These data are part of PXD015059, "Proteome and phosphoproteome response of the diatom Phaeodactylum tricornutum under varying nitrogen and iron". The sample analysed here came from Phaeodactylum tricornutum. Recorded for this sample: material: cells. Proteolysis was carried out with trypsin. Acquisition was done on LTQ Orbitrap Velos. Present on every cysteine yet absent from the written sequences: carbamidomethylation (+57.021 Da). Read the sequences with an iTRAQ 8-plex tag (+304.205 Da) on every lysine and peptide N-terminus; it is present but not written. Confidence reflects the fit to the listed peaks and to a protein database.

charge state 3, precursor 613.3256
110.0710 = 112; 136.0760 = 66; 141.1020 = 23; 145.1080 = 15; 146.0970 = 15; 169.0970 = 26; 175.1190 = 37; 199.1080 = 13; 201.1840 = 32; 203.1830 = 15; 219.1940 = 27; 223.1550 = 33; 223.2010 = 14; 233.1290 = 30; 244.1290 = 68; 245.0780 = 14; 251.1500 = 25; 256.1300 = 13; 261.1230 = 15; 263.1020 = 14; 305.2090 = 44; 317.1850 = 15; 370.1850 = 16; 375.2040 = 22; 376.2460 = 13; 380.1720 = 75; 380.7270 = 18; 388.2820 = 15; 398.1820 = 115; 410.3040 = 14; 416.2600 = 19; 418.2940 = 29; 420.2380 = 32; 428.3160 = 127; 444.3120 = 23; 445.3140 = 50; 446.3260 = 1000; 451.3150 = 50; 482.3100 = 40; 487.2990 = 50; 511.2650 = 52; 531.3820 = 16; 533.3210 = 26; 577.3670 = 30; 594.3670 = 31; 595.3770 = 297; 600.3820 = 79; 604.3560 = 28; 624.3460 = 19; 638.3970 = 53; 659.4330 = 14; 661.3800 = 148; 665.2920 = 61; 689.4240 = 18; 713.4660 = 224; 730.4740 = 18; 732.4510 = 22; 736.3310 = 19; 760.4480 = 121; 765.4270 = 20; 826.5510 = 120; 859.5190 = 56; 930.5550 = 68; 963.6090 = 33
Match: DLAGVVAPTGFFDPAG, probability 90%
PTMs: only the fixed ones
Theoretical neutral mass: 1836.9565 Da
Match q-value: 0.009
From protein: Protein fucoxanthin chlorophyll a/c protein (Lhcx2, B7FR60)
Residues: 29-44
Specificity: one end was not made by the enzyme
Assigned peaks: 244.1290: y3 | 305.2090: tag ion | 420.2380: b1 | 533.3210: b2 | 604.3560: b3 | 661.3800: b4 | 732.4510: a5 | 760.4480: b5 | 859.5190: b6 | 930.5550: b7